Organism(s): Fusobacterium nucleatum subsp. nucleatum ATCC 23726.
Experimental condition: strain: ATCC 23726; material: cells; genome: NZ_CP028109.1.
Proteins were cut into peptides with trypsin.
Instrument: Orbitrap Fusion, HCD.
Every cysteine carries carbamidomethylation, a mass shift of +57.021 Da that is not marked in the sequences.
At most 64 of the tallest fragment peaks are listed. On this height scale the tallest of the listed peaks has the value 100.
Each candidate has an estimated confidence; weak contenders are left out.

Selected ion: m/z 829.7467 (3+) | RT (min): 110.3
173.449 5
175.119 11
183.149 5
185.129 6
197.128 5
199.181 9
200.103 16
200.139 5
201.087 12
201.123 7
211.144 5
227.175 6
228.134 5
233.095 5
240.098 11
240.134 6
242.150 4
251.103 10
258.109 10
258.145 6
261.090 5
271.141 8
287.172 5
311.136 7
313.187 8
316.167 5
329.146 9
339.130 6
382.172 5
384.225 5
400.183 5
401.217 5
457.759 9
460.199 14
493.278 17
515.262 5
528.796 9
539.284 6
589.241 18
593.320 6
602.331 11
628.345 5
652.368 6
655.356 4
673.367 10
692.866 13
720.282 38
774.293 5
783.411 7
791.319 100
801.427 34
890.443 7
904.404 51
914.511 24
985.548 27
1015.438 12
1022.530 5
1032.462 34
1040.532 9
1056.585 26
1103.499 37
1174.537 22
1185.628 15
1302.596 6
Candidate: KGTPFAAQIAAEQAAQIAMEN(-nh3)GMR - 0.70; alternatively something unlisted - 0.30
Neutral mass: 2486.218 Da
Interpreted peaks:
m/z 175.12: y1
m/z 185.13: internal-IA
m/z 200.10: internal-AQ
m/z 201.09: internal-AE
m/z 233.10: internal-ME-CO
m/z 240.10: internal-EQ-H2O
m/z 242.15: internal-QI
m/z 258.11: internal-EQ
m/z 261.09: internal-ME
m/z 271.14: internal-AAQ
m/z 287.17: b3
m/z 311.14: internal-AEQ-H2O
m/z 313.19: internal-AQI
m/z 316.17: internal-PFA
m/z 329.15: internal-AEQ
m/z 384.23: b4
m/z 400.18: internal-AAEQ
m/z 401.22: b8++
m/z 457.76: b9++
m/z 460.20: y4
m/z 493.28: b10++
m/z 515.26: internal-PFAAQ
m/z 528.80: b11++
m/z 589.24: y5
m/z 593.32: b12++
m/z 602.33: b6
m/z 628.35: internal-PFAAQI
m/z 655.36: b7-H2O
m/z 673.37: b7
m/z 692.87: b14++
m/z 720.28: y6
m/z 774.29: y7-NH3
m/z 783.41: b8-H2O
m/z 791.32: y7
m/z 801.43: b8
m/z 904.40: y8
m/z 914.51: b9
m/z 985.55: b10
m/z 1015.44: y9-NH3
m/z 1032.46: y9
m/z 1056.59: b11
m/z 1103.50: y10
m/z 1174.54: y11
m/z 1185.63: b12
m/z 1302.60: y12